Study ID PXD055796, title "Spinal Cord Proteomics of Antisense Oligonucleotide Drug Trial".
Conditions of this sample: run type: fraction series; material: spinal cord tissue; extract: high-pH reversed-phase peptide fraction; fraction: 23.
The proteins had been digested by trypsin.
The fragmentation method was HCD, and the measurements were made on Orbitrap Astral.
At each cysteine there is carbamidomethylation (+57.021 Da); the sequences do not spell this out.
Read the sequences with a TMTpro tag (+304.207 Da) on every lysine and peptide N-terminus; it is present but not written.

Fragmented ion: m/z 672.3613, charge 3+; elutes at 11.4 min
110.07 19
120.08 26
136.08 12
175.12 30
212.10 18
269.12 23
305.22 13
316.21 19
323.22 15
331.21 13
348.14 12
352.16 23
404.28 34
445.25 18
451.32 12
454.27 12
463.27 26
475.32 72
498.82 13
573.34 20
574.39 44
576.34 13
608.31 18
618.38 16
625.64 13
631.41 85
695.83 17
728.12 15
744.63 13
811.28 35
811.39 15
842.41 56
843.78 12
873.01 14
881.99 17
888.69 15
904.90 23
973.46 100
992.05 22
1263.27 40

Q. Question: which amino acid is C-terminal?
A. R, arginine.

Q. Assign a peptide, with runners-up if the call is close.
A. VAVGPNTVMSFYNGVR - 0.99

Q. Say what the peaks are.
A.
120.08  Imm-F
136.08  Imm-Y
175.12  y1
269.12  int(GPN)
305.22  intact tag
331.21  y3
404.28  b1
445.25  y4
475.32  b2
574.39  b3
608.31  y5
631.41  b4
842.41  y7
973.46  y8